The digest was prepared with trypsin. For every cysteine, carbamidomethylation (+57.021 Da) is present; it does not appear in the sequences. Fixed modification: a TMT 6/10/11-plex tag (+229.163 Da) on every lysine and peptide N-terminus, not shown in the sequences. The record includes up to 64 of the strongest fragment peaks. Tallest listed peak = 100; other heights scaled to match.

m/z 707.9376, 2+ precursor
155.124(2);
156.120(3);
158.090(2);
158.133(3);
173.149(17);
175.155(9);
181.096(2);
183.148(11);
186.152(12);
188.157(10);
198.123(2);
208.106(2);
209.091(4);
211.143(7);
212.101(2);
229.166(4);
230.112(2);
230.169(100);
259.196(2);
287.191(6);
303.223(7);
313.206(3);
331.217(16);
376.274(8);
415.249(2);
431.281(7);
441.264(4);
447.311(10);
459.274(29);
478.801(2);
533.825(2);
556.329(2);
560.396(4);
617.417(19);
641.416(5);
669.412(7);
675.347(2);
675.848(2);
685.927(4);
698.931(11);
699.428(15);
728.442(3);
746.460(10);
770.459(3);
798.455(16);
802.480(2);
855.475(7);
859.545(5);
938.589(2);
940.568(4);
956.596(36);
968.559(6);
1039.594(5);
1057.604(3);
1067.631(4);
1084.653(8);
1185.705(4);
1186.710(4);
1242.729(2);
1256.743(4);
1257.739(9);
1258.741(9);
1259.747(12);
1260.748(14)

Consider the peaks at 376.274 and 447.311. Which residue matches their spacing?
Observed difference: 71.037. Matching residue: alanine (A). Residue mass: 71.037.

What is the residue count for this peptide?
Length: 9 residues.

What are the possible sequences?
TQPLEGLAK (firm, 99%)

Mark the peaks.
PL-CO internal 183.148, PL internal 211.143, tag ion 230.169, a1 303.223, b1 331.217, y1 376.274, a2 431.281, b2-H2O 441.264, y2 447.311, b2 459.274, y7++ 478.801, y8-H2O++ 533.825, b3 556.329, y3 560.396, y4 617.417, a4 641.416, b4 669.412, precursor-H2O++ 698.931, precursor-NH3++ 699.428, y5-H2O 728.442, y5 746.460, a5 770.459, b5 798.455, b6 855.475, y6 859.545, y7-H2O 938.589, a7 940.568, y7 956.596, b7 968.559, b8 1039.594, y8-NH3 1067.631, y8 1084.653

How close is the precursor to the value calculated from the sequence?
From the calculated m/z, 707.9371, an error of +0.7 ppm follows.

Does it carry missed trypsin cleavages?
Missed sites: 0.